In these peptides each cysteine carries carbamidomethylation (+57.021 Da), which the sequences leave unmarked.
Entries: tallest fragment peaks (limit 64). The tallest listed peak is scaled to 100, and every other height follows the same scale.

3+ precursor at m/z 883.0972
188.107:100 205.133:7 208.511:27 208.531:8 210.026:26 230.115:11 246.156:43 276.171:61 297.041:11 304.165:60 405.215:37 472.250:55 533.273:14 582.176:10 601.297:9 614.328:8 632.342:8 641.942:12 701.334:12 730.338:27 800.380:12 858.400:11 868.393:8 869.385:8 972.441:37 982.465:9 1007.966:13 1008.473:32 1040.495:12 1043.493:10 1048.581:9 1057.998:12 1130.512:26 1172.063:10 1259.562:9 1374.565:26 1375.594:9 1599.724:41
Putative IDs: unassigned
Neutral mass: 2646.270 Da

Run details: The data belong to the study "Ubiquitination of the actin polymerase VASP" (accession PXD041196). The sample was sourced from Homo sapiens. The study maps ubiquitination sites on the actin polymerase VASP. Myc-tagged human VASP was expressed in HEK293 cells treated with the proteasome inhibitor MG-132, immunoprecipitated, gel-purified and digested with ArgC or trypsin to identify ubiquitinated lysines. Experimental condition: strain: HEK293; material: immunoprecipitated Myc-VASP gel band; genotype: overexpression of Myc-tagged human VASP; treatment: MG-132; dose: 10 µM; time: 1 h; extract: Myc immunoprecipitation. The digest was prepared with trypsin. Spectra were recorded on Q Exactive HF using HCD fragmentation.